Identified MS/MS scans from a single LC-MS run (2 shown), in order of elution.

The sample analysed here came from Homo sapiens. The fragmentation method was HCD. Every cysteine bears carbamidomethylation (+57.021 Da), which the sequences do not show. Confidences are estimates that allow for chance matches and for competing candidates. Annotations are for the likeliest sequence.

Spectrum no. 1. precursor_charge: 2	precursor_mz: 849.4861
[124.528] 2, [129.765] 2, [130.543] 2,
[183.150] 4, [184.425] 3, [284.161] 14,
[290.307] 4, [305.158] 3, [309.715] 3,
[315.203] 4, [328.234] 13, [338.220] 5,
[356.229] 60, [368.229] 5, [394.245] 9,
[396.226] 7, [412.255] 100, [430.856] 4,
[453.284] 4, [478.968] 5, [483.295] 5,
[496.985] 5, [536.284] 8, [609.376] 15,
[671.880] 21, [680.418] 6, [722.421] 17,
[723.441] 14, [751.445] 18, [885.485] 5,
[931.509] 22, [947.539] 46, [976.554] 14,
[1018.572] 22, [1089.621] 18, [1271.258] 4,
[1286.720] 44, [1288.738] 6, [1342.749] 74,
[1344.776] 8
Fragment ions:
ion	m/z
y3 +PAK	315.203
y4 +P	412.255
y5 +A	483.295
y8 +PAA	722.421
y11 +PGA	947.539
y12 +A	1018.572
y13 +A	1089.621
y16 +PGV	1342.749
y16++	671.880
b4	356.229
b5 +P	453.284
b7 +GV	609.376
b8 +A	680.418
b9 +A	751.445
b12 +PGA	976.554
b16	1286.720
y4-H2O	394.245
b4-H2O	338.220
a4	328.234
internal-PGVAA	396.226
Proposed sequence: KAGVPGVAAPGAPAAAPPAK
Match probability: 0.90

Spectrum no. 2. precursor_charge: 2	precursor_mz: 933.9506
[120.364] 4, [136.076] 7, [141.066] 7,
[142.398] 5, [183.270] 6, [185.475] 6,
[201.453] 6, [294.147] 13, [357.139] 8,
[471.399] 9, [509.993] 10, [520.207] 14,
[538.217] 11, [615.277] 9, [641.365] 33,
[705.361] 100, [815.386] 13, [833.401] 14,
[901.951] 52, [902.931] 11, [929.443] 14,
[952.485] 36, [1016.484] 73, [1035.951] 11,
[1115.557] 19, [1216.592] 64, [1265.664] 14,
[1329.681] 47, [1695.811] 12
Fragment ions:
ion	m/z
y2 +M[Oxidation]K	294.147
y6	705.361
y8 +SH	929.443
y9 +S	1016.484
y10 +V	1115.557
y11 +T	1216.592
y12 +L	1329.681
b5	538.217
y6-CH4SO	641.365
y9-CH4SO	952.485
b2-H2O	141.066
b4-H2O	357.139
b5-H2O	520.207
b8-H2O	833.401
p-CH4SO++	901.951
Imm-Y	136.076
Proposed sequence: GTESYLTVSSHPNSLM[Oxidation]K
Match probability: 0.90